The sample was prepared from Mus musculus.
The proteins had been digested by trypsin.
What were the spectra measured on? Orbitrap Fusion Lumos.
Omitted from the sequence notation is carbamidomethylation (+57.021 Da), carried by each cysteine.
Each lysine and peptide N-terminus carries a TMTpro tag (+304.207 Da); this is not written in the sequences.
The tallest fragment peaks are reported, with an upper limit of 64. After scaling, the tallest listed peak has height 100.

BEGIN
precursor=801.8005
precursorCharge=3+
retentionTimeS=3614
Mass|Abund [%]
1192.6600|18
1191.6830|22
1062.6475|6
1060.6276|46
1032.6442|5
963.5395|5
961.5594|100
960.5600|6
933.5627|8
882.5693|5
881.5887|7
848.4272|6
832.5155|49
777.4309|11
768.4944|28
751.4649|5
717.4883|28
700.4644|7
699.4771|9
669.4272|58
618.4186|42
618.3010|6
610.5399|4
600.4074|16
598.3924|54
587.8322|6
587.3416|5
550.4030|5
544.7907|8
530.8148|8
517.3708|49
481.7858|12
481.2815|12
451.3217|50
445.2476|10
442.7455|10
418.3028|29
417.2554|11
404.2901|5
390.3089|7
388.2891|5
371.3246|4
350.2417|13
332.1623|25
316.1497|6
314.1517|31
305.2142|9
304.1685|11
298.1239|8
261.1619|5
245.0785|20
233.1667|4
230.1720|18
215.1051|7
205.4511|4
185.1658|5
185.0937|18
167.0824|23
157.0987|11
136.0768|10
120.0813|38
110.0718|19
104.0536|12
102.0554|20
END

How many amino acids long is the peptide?
16 amino acid residues.

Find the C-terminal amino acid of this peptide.
Lysine, K.

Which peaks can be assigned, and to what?
961.5594 -> b6 | 669.4272 -> y3 | 598.3924 -> y2 | 451.3217 -> y1 | 517.3708 -> b2 | 832.5155 -> b5 | 1060.6276 -> b7 | 618.4186 -> b3 | 120.0813 -> immonium F | 314.1517 -> int(PSF-H2O) | 418.3028 -> b1 | 717.4883 -> b4 | 768.4944 -> y4 | 332.1623 -> int(PSF) | 167.0824 -> int(PS-H2O) | 102.0554 -> immonium E | 245.0785 -> int(DE) | 185.0937 -> int(PS) | 600.4074 -> b3-H2O | 104.0536 -> immonium M | 157.0987 -> int(PS-CO) | 445.2476 -> int(PSFL) | 305.2142 -> cleaved tag | 699.4771 -> b4-H2O | 933.5627 -> a6 | 881.5887 -> y5 | 390.3089 -> a1 | 215.1051 -> int(VD) | 316.1497 -> int(TVD) | 261.1619 -> int(FL) | 751.4649 -> y4-NH3 | 233.1667 -> int(FL-CO)

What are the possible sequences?
LVTVDEVMPSFLVAFK (very high)

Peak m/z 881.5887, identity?
For m/z 881.5887, the assignment is y5: the last 5 residues (LVAFK), charge 1+.

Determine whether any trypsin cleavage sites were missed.
No missed cleavages.